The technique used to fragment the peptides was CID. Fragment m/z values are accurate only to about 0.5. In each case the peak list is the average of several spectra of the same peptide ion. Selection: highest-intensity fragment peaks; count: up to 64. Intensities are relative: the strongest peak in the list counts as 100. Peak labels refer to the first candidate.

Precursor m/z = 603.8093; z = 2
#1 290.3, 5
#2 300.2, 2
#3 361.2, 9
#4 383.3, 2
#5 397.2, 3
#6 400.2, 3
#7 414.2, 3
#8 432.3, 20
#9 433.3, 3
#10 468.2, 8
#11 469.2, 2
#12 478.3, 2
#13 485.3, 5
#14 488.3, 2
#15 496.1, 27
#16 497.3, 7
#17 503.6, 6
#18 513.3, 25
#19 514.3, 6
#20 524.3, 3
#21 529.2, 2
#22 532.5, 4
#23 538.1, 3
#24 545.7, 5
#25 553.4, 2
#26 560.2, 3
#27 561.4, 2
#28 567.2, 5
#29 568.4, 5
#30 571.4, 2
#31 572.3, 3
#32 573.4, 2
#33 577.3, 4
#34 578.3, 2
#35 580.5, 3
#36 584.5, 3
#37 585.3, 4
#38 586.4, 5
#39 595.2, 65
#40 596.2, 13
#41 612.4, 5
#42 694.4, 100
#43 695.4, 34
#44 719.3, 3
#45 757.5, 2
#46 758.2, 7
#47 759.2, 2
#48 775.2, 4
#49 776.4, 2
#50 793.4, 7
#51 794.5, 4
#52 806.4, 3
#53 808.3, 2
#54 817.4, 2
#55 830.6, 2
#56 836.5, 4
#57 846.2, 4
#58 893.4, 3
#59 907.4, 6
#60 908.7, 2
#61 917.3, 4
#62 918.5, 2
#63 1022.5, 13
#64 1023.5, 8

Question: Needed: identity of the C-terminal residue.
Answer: R, that is, arginine.

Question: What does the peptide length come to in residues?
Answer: 11 amino acid residues.

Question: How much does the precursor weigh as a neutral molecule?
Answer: Evaluating 2 × (m/z − 1.00728) gives 1205.604 Da.

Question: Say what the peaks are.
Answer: 290.3 is y2, 300.2 is b3, 361.2 is y3, 432.3 is y4, 433.3 is y4 13C, 485.3 is a5, 513.3 is b5, 514.3 is b5 13C, 577.3 is y5-H2O, 612.4 is b6, 694.4 is y6, 695.4 is y6 13C, 757.5 is b7-H2O, 793.4 is y7, 794.5 is y7 13C, 907.4 is y8, 1022.5 is y9, 1023.5 is y9 13C

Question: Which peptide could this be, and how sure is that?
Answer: LADNVVYAADR
Match confidence: 0.99
Other contenders: none

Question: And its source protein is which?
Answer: Outer membrane protein assembly factor BamB (bamB, P77774), residues 67 to 77.

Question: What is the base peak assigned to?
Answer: Identity of m/z 694.4: y6 - the last 6 residues (VYAADR), charge 1+.